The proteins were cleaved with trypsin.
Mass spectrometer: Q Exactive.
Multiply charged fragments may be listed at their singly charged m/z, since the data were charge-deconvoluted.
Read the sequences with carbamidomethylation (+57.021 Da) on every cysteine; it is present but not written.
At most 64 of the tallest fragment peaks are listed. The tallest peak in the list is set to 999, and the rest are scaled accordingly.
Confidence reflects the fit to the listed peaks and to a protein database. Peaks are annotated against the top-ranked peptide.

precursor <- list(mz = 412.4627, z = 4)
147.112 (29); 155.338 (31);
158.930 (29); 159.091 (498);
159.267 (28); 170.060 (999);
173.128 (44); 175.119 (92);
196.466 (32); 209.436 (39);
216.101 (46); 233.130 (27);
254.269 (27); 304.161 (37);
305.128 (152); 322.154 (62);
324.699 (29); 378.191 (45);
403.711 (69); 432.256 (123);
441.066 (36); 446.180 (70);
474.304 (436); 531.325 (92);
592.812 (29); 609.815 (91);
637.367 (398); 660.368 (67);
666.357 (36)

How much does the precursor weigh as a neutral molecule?
The calculation (m/z − 1.00728) × 4 returns 1645.822 Da.

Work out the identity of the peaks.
{"147.11": "y_1+", "159.09": "imm(W)", "432.26": "y_3+", "531.33": "y_4+", "609.82": "y_9++", "660.37": "y_5+", "666.36": "y_10++"}

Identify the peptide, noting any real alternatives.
{"WELDRTWEVERK": "near certain"}

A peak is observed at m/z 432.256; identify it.
That peak, m/z 432.256, is y_3+: the last 3 residues (ERK), charge 1+.

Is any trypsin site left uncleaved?
It contains 2, located after R5 and R11.

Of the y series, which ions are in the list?
y1, y3, y4, y5, y9 and y10.

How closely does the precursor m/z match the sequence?
Against the calculated m/z of 412.4626, the error is +0.3 ppm.